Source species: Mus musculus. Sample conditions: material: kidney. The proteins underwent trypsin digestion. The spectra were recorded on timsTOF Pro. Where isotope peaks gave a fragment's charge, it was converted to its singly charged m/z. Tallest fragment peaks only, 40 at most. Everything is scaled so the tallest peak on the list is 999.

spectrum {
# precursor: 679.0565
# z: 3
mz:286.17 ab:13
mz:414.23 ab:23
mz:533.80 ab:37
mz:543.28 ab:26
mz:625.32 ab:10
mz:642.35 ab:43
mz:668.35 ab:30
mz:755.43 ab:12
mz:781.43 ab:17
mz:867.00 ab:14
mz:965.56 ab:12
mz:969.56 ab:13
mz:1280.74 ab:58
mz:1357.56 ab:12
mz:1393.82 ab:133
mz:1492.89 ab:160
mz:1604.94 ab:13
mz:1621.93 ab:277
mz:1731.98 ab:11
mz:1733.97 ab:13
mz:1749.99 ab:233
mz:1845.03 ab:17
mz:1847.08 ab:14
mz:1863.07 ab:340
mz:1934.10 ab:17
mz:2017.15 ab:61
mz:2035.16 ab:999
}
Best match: TALQEVLK[+86.0368]TALIHDGLAR
Chance of being right: 0.90
Close rivals: n/a
Modifications: hydroxyisobutyrylation on K8 | Formula: C90H155N25O28 | Intensity explained: 94% | Cleavages seen: 11 of 17 | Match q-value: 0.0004 | Measured neutral mass: 2034.148 Da | Specificity: one end was not made by the enzyme | Residues whose order the peaks leave open: A10-L11, H13-R18
Peak identities: 668.35 (y6), 781.43 (y7 +I), 965.56 (y9 +AL), 533.80 (y10++ +T), 1280.74 (y11 +K[+86.0368]), 1393.82 (y12 +L), 1492.89 (y13 +V), 1621.93 (y14 +E), 1749.99 (y15 +Q), 1863.07 (y16 +L), 1934.10 (y17 +A), 286.17 (b3 +TAL), 414.23 (b4 +Q), 543.28 (b5 +E), 642.35 (b6 +V), 755.43 (b7 +L), 969.56 (b8 +K[+86.0368]), 1731.98 (y15-H2O), 625.32 (b6-NH3), 2035.16 (precursor)